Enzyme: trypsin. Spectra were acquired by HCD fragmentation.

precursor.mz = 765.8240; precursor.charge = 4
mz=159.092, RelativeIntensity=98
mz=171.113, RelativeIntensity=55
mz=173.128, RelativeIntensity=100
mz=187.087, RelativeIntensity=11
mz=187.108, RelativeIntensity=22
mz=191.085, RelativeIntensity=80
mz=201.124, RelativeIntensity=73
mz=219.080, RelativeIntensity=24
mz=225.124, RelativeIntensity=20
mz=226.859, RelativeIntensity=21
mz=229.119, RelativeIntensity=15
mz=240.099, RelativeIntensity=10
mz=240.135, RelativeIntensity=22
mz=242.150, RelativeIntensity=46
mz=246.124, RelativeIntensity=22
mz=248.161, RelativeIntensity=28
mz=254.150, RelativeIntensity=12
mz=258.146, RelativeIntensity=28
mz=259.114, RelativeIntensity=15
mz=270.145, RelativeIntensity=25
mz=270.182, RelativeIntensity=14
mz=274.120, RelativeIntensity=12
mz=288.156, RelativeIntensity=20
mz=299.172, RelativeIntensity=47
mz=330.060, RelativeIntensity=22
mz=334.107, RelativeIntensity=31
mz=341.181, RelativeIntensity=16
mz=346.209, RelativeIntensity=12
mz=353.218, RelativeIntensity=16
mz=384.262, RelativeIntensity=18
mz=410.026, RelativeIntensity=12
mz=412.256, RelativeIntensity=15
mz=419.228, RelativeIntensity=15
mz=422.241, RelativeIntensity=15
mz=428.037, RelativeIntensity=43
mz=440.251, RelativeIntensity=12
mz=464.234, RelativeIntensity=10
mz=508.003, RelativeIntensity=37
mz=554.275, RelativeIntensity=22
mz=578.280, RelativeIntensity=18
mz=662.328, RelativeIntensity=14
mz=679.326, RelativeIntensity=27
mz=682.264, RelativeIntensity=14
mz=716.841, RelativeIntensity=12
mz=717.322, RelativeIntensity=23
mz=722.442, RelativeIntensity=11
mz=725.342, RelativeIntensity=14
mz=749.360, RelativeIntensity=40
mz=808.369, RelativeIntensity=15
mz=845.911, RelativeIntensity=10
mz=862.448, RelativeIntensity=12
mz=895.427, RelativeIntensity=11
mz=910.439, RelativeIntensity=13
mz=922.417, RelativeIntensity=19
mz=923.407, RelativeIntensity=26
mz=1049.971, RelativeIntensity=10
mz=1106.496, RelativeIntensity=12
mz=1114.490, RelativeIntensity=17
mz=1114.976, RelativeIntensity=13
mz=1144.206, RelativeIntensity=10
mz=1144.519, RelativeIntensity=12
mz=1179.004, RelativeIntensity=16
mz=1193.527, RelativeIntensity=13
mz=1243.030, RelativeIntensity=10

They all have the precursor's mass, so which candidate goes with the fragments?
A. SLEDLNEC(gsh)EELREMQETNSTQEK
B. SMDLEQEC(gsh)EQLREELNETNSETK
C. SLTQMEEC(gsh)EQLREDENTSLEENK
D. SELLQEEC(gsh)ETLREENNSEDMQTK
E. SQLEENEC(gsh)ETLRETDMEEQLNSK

Result: B, SMDLEQEC(gsh)EQLREELNETNSETK. Matches (b and y ions) = 1 for A, 14 for B, 1 for C, 1 for D and 0 for E.

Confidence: good, 90%
Marked peaks:
  191.085 a2
  219.080 b2
  248.161 y2
  334.107 b3
  464.234 y4
  578.280 y5
  679.326 y6
  716.841 y12-NH3 2+
  725.342 y12 2+
  808.369 y7
  845.911 y14 2+
  910.439 y15 2+
  922.417 y8
  1114.490 y16 2+
  1179.004 y17 2+
  1243.030 y18 2+